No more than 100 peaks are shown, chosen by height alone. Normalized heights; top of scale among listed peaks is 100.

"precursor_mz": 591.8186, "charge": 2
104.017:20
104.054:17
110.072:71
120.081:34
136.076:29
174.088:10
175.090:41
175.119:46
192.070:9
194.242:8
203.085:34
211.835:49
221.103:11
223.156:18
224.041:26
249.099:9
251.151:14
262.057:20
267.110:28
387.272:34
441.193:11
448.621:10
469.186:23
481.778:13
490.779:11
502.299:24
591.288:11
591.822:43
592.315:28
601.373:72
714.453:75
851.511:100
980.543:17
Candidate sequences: {"MAEHIVDLVR": "near certain"}
Mods: none | Precursor error: -0.0 ppm | Explained intensity: 71% | Cleavages seen: 7 of 9 | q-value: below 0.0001 | Protein: Aerobic glycerol-3-phosphate dehydrogenase (glpD, P18158) | Protein positions: 383-392 | Neutral mass: 1181.623 Da | Order not shown by the fragments: M1-A2, L8-V9
Assigned peaks: 175.119 [y1]; 387.272 [y3]; 502.299 [y4]; 601.373 [y5]; 714.453 [y6]; 851.511 [y7]; 490.779 [y8++]; 203.085 [b2]; 469.186 [b4]; 481.778 [y8-H2O++]; 175.090 [a2]; 441.193 [a4]; 591.822 [p++]; 223.156 [internal HI-CO]; 249.099 [internal EH-H2O]; 251.151 [internal HI]; 267.110 [internal EH]; 104.054 [imm. M]; 110.072 [imm. H]

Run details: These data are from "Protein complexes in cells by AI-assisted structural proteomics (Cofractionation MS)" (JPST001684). The sample derives from Bacillus subtilis subsp. subtilis str. 168. Sample details: strain: 168. The digest was prepared with trypsin. MS used: Q Exactive.